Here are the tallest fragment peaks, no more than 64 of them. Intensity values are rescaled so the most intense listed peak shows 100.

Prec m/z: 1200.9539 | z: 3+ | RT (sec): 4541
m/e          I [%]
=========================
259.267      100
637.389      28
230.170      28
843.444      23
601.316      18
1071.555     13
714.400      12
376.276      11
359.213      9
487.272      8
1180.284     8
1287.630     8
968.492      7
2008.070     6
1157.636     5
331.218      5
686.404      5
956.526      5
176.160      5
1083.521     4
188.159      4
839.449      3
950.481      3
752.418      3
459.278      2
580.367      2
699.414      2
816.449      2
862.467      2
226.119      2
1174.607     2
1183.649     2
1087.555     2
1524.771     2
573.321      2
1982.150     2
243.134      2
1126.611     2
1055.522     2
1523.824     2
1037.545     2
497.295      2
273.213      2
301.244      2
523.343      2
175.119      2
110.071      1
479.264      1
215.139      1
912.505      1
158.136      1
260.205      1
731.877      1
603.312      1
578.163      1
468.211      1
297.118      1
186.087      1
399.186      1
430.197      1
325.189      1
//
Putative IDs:
- [+229.1629]-EQNIEIDSEIEGQVSLM[+15.9949]K[+229.1629]DESDGGFK[+229.1629] (0.90)
PTMs: a TMT 6/10/11-plex tag on the N-terminus, oxidation on M17, a TMT 6/10/11-plex tag on K18 and a TMT 6/10/11-plex tag on K26; Molecular formula: C145[13C]12H253N34[15N]3O56S; Calculated mass: 3599.8121 Da; Matched intensity: 56%; Protein match: Organic hydroperoxide resistance protein OhrB (ohrB, P80242)
Fragment matches: 186.09 is internal-GQ, 215.14 is internal-IE-CO, 230.17 is tag ion, 243.13 is internal-IE, 331.22 is a1, 359.21 is b1, 376.28 is y1, 459.28 is a2, 487.27 is b2, 523.34 is y2, 573.32 is a3, 580.37 is y3, 601.32 is b3, 637.39 is y4, 686.40 is a4, 714.40 is b4, 752.42 is y5, 839.45 is y6, 843.44 is b5, 950.48 is y7-H2O, 956.53 is b6, 968.49 is y7, 1071.56 is b7, 1083.52 is y8, 1287.63 is b9, 1523.82 is y10-CH4SO, 2008.07 is y15-CH4SO

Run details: This sample is of Bacillus subtilis PY79 origin. Protein cleavage by trypsin. These spectra were measured on Orbitrap Fusion.